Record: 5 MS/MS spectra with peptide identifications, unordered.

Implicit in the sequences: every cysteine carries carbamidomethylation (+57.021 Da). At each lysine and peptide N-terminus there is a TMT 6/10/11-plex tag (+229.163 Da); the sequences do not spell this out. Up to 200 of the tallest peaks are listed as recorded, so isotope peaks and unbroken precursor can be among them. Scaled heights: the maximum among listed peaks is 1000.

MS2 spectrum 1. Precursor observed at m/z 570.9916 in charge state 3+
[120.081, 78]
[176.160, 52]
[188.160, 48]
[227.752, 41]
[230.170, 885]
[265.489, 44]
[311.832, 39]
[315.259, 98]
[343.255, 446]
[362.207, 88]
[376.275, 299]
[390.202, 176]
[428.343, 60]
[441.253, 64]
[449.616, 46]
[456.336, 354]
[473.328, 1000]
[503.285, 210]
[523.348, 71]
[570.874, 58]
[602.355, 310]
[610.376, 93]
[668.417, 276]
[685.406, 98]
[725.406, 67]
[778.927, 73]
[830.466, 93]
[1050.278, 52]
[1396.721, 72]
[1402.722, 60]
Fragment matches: 376.275 -> y1 | 523.348 -> y2 | 610.376 -> y3 | 725.406 -> y4 | 441.253 -> y5++ | 390.202 -> b1 | 503.285 -> b2 | 602.355 -> b3 | 830.466 -> b5 | 362.207 -> a1 | 120.081 -> Imm-F | 230.170 -> tag ion
Best candidate: CLVIDRDSFK - secure

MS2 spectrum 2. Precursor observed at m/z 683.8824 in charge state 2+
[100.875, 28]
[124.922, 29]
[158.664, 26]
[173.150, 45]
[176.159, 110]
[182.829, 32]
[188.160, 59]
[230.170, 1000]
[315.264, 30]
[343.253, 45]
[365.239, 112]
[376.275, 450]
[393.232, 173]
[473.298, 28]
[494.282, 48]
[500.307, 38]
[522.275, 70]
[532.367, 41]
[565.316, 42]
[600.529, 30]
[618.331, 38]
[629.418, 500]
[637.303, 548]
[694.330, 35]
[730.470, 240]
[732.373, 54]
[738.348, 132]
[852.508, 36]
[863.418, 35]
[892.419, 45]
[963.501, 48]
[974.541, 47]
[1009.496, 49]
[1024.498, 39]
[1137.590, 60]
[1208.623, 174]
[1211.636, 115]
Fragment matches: 376.275 -> y1 | 532.367 -> y3 | 629.418 -> y4 | 730.470 -> y5 | 974.541 -> y7 | 393.232 -> b1 | 522.275 -> b2 | 637.303 -> b3 | 738.348 -> b4 | 892.419 -> b6 | 365.239 -> a1 | 494.282 -> a2 | 230.170 -> tag ion
Best candidate: YQ[Deamidated]DTPGVK - secure

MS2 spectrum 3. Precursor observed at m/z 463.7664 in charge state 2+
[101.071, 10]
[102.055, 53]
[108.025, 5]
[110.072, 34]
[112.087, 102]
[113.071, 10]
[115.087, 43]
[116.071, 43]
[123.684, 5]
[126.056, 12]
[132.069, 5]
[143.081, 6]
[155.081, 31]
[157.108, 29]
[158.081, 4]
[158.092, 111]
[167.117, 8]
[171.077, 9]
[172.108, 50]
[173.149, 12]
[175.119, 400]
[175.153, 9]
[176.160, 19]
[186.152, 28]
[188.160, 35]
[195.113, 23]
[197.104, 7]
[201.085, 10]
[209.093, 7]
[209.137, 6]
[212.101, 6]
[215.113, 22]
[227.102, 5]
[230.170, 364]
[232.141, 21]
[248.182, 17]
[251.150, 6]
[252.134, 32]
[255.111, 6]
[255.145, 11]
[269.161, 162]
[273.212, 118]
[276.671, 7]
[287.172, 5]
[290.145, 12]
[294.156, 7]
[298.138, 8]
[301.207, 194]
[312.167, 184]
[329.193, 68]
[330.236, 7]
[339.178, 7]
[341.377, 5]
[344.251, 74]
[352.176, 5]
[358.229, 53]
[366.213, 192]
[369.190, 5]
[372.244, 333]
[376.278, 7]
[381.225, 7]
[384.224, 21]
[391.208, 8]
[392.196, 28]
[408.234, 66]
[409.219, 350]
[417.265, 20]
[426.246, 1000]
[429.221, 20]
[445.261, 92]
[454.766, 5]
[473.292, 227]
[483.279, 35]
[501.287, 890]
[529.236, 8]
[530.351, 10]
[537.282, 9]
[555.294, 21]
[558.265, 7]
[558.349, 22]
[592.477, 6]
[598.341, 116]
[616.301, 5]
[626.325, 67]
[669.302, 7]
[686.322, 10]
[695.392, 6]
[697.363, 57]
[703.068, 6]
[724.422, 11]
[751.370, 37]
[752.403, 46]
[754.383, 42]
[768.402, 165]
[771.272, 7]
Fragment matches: 175.119 -> y1 | 232.141 -> y2 | 329.193 -> y3 | 426.246 -> y4 | 555.294 -> y5 | 626.325 -> y6 | 301.207 -> b1 | 372.244 -> b2 | 501.287 -> b3 | 598.341 -> b4 | 695.392 -> b5 | 157.108 -> y1-H2O | 158.092 -> y1-NH3 | 215.113 -> y2-NH3 | 312.167 -> y3-NH3 | 408.234 -> y4-H2O | 409.219 -> y4-NH3 | 537.282 -> y5-H2O | 483.279 -> b3-H2O | 273.212 -> a1 | 344.251 -> a2 | 473.292 -> a3 | 454.766 -> precursor-H2O++ | 155.081 -> int(PG) | 167.117 -> int(PP-CO) | 195.113 -> int(PP) | 201.085 -> int(AE) | 209.093 -> int(EP-H2O) | 227.102 -> int(EP) | 252.134 -> int(PPG) | 298.138 -> int(AEP) | 102.055 -> Imm-E | 112.087 -> Imm-R-NH3 | 230.170 -> tag ion
Best candidate: AAEPPGR - secure

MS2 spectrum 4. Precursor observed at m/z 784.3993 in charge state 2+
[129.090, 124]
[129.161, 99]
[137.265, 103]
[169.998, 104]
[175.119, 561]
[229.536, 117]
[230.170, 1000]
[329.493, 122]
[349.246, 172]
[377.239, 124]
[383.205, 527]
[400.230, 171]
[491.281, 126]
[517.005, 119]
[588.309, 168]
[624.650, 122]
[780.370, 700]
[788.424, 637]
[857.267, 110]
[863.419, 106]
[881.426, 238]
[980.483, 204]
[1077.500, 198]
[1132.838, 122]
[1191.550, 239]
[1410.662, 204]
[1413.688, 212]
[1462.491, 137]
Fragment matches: 175.119 -> y1 | 400.230 -> y3 | 588.309 -> y5 | 788.424 -> y7 | 1191.550 -> y11 | 377.239 -> b1 | 491.281 -> b2 | 780.370 -> b5 | 881.426 -> b6 | 980.483 -> b7 | 383.205 -> y3-NH3 | 863.419 -> b6-H2O | 349.246 -> a1 | 230.170 -> tag ion
Best candidate: FNSSDTVTSPQR - secure

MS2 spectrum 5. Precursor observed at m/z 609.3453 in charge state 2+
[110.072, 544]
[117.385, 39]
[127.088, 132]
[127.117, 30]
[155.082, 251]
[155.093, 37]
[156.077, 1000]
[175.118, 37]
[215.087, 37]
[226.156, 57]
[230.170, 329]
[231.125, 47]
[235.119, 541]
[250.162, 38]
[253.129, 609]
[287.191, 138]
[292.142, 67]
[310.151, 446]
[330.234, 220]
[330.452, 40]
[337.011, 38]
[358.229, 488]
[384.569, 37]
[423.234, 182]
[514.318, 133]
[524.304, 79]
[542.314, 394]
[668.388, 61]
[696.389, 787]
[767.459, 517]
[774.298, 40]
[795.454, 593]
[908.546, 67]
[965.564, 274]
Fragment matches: 156.077 -> y1 | 253.129 -> y2 | 310.151 -> y3 | 423.234 -> y4 | 287.191 -> b1 | 358.229 -> b2 | 542.314 -> b4 | 696.389 -> b6 | 795.454 -> b7 | 908.546 -> b8 | 965.564 -> b9 | 235.119 -> y2-H2O | 292.142 -> y3-H2O | 524.304 -> b4-H2O | 330.234 -> a2 | 514.318 -> a4 | 767.459 -> a7 | 127.088 -> int(PG-CO) | 155.082 -> int(PG) | 110.072 -> Imm-H | 230.170 -> tag ion
Best candidate: GAPSPGVLGPH - secure

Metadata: Sample species: Homo sapiens. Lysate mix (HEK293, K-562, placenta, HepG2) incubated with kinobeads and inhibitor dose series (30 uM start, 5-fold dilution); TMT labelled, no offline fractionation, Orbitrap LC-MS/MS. Protease for the digest: trypsin.